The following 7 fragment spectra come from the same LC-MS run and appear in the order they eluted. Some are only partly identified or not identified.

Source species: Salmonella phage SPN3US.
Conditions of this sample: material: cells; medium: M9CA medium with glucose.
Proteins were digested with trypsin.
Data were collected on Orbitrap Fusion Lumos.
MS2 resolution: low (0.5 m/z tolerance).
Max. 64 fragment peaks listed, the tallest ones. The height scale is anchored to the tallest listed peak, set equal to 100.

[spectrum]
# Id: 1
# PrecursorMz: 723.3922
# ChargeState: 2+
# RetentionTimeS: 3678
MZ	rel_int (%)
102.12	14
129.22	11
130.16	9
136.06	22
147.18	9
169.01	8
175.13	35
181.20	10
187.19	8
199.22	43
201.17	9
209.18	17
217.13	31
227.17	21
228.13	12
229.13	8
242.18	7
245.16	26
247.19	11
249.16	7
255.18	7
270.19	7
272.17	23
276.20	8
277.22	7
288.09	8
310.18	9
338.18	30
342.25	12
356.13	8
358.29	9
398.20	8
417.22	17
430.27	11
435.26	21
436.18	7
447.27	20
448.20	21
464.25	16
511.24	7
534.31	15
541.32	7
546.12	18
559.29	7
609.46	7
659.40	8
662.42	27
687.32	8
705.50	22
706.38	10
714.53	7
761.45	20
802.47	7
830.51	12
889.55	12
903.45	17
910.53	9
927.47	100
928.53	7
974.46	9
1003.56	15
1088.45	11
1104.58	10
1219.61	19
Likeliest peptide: LLDTNQVQVYPR
Estimated confidence: secure, 99%
Not ruled out: none
Elemental formula: C64H104N18O20; Mass error: +1.7 ppm; Organism: Salmonella phage; Cleavage: one end was not made by the enzyme
Fragment matches:
136.06	Y immonium
175.13	y1+
199.22	a2+
209.18	b2-H2O+
227.17	b2+
255.18	y2-NH3+
272.17	y2+
342.25	b3+
417.22	y3-H2O+
435.26	y3+
436.18	y3+ isotope
534.31	y4+
662.42	y5+
714.53	precursor-H2O++
761.45	y6+
889.55	y7+
1003.56	y8+
1104.58	y9+
1219.61	y10+

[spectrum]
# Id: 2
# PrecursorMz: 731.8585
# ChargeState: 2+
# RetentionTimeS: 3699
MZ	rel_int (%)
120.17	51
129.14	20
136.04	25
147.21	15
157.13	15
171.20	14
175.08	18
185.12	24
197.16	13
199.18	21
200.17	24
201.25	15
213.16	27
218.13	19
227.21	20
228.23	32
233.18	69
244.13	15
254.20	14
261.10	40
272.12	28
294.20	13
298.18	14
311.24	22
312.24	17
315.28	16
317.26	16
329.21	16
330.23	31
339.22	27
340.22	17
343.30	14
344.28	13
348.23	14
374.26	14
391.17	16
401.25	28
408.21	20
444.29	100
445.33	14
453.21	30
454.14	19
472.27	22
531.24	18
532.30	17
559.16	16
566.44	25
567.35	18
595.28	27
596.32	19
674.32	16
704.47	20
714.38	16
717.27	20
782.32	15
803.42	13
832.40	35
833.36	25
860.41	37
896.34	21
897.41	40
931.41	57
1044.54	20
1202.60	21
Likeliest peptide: FLSALAGEN(deam)DPEAK
Estimated confidence: secure, 98%
Not ruled out: none
Elemental formula: C64H99N15O24; Mass error: +2.5 ppm
Fragment matches:
129.14	y1-H2O+
147.21	y1+
200.17	y2-H2O+
218.13	y2+
233.18	a2+
261.10	b2+
329.21	y3-H2O+
330.23	b3-H2O+
348.23	b3+
401.25	b4-H2O+
444.29	y4+
445.33	y4+ isotope
559.16	y5+
674.32	y6+
803.42	y7+
860.41	y8+
931.41	y9+
1044.54	y10+
1202.60	y12+

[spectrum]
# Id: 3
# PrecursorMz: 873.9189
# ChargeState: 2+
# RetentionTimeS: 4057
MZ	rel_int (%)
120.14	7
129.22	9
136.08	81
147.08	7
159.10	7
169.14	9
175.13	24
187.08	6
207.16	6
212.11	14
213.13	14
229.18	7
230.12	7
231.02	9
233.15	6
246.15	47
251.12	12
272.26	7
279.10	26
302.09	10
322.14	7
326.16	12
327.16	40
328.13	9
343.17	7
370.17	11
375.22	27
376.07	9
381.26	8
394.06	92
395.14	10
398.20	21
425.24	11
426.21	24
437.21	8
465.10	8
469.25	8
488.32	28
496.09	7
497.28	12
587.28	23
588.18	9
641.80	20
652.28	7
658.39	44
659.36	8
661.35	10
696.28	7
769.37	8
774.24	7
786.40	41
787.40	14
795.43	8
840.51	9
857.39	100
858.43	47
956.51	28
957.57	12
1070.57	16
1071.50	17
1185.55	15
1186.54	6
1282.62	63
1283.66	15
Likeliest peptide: YDDAPN(deam)NVAQAVIEAR
Estimated confidence: favoured, 65%
Not ruled out: YDDAPNN(deam)VAQAVIEAR - outside chance, 30%
Same sequence; the site is what is uncertain.
Fragment matches for the leading candidate:
175.13	y1+
229.18	y2-NH3+
246.15	y2+
251.12	a2+
279.10	b2+
375.22	y3+
394.06	b3+
395.14	b3+ isotope
437.21	a4+
465.10	b4+
488.32	y4+
587.28	y5+
588.18	y5+ isotope
641.80	y12++
658.39	y6+
659.36	y6+ isotope
769.37	y7-NH3+
774.24	b7-NH3+
786.40	y7+
787.40	y7+ isotope
840.51	y8-NH3+
857.39	y8+
858.43	y8+ isotope
956.51	y9+
957.57	y9+ isotope
1070.57	y10+
1071.50	b10-H2O+
1185.55	y11+
1186.54	y11+ isotope
1282.62	y12+
1283.66	y12+ isotope

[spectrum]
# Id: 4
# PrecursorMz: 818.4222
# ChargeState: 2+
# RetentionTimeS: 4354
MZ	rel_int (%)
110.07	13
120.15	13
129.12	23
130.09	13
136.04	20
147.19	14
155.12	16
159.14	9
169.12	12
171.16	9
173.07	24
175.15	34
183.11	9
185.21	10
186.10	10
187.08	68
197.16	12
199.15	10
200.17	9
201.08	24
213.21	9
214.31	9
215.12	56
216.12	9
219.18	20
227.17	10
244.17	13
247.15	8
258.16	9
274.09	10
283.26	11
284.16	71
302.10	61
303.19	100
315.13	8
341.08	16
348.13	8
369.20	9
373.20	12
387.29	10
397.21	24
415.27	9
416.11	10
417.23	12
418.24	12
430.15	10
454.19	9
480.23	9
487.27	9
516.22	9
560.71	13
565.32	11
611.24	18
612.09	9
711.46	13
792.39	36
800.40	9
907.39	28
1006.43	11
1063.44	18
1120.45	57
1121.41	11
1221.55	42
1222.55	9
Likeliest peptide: N(deam)VSLTGGVDNLFDKR
Estimated confidence: secure, 98%
Not ruled out: none
Elemental formula: C70H114N20O25; Mass error: +2.1 ppm
Fragment matches:
120.15	F immonium
175.15	y1+
187.08	a2+
215.12	b2+
274.09	a3+
284.16	b3-H2O+
302.10	b3+
303.19	y2+
397.21	b4-H2O+
415.27	b4+
418.24	y3+
454.19	y7++
516.22	b5+
560.71	y10++
565.32	y4+
611.24	y11++
711.46	y13++ or b8-H2O+
792.39	y6+
907.39	y7+
1006.43	y8+
1063.44	y9+
1120.45	y10+
1121.41	y10+ isotope
1221.55	y11+
1222.55	y11+ isotope

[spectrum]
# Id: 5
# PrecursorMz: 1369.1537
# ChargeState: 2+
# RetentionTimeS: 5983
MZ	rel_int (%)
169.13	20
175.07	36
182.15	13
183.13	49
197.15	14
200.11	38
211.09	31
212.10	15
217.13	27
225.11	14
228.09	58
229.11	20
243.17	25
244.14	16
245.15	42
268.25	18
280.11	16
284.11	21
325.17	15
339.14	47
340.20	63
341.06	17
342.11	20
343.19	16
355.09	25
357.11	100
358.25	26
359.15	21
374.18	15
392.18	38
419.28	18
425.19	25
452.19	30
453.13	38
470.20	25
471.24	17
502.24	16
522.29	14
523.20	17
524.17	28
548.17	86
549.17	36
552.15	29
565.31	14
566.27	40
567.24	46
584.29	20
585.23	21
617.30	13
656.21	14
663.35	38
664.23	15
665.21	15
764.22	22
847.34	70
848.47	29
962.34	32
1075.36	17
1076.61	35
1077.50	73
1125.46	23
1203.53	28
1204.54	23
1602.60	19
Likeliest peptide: QVELNPFFC(cam)PDADKLDALDELMR as its M+1 isotope
Estimated confidence: probable, 85%
Not ruled out: QVELN(deam)PFFC(cam)PDADKLDALDELMR - outside chance, 10%
The extra dalton could be deamidation or an isotope peak.
Elemental formula: C120H186N30O39S2
Fragment matches for the leading candidate:
175.07	y1+
200.11	a2+
211.09	b2-NH3+
228.09	b2+
339.14	b3-H2O+
357.11	b3+
358.25	b3+ isotope
419.28	y3+
452.19	b4-H2O+
453.13	b4-NH3+
470.20	b4+
548.17	y4+
549.17	y4+ isotope
566.27	b5-H2O+
567.24	b5-NH3+
584.29	b5+
663.35	y5+ or b6-H2O+
847.34	y7+
848.47	y7+ isotope
962.34	y8+
1075.36	y9+
1077.50	y18++
1203.53	y10+

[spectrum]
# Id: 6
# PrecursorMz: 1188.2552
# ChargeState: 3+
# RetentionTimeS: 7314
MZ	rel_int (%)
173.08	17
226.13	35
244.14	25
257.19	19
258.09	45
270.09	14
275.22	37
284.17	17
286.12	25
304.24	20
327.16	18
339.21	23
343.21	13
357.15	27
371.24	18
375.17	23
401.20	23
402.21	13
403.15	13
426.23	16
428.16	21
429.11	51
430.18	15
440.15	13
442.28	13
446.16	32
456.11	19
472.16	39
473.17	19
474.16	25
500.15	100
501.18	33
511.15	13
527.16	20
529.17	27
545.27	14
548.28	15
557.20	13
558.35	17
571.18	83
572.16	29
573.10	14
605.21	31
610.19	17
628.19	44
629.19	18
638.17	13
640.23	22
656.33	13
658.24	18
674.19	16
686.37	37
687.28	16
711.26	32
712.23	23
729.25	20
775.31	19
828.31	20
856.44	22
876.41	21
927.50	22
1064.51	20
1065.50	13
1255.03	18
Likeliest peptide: VSDTAATVTGYAD(me)TTIALDNSTFKASATGLGGTDQK
Estimated confidence: outside chance, 15%
Not ruled out: VSDTAATVTGYADTTIALD(me)NSTFKASATGLGGTDQK - outside chance, 15%; VSDTAATVTGYADTTIALDNSTFK(me)ASATGLGGTDQK - outside chance, 10%; something else - uncertain, 60%
Same sequence; the site is what is uncertain.
Fragment matches for the leading candidate:
257.19	y2-H2O+
258.09	y2-NH3+
275.22	y2+
284.17	b3-H2O+
375.17	a4+
403.15	b4+
456.11	b5-H2O+
527.16	b6-H2O+
545.27	b6+
548.28	y5+
605.21	y6+
628.19	b7-H2O+
629.19	b7-H2O+ isotope
775.31	y8+
828.31	b9-H2O+
876.41	y9+

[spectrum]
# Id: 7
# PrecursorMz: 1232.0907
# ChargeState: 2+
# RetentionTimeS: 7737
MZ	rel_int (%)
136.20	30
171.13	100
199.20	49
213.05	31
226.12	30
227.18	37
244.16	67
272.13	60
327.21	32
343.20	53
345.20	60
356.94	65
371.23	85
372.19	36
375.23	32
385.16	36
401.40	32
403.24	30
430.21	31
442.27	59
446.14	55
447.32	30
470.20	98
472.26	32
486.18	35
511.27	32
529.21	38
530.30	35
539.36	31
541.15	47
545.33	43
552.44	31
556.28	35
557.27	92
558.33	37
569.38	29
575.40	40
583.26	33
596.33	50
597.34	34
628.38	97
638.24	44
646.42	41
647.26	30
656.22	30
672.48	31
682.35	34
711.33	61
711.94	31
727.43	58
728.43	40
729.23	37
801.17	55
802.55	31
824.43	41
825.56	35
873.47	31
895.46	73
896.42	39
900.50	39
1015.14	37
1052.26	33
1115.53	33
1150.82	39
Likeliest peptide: no confident match